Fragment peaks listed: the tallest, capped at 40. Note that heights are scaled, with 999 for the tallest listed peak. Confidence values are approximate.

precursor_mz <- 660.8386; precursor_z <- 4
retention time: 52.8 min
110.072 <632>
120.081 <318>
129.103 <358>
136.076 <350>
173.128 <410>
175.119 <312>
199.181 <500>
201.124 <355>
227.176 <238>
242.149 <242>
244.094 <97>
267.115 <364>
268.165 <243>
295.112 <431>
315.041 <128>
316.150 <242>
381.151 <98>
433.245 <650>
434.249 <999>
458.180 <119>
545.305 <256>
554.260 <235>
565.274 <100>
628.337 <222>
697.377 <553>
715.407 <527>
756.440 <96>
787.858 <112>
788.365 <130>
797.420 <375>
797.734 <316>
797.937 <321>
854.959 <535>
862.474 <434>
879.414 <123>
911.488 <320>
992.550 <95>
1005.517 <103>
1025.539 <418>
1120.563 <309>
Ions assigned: 175.119 (y1 +R), 628.337 (y5), 756.440 (y6 +K), 992.550 (y8 +HV), 697.377 (y12^2), 797.420 (y14^2 +SL), 854.959 (y15^2 +D), 911.488 (y16^2 +L), 1025.539 (y18^2 +EV), 244.094 (b2 +EN), 316.150 (int. SEV), 110.072 (imm(H))
Peptide call: ENSTASEVLDSLSQSVHVKPENLR as its M+1 isotope
Posterior probability: 0.90
Bond coverage: 10 of 23
Residues the ladder does not order: E1-N2, S3-S6, E7-V8, S11-L12, S13-V16, H17-V18, P20-L23

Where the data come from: Sample origin: Homo sapiens. Digestion was done with trypsin. The experiment used HCD for fragmentation.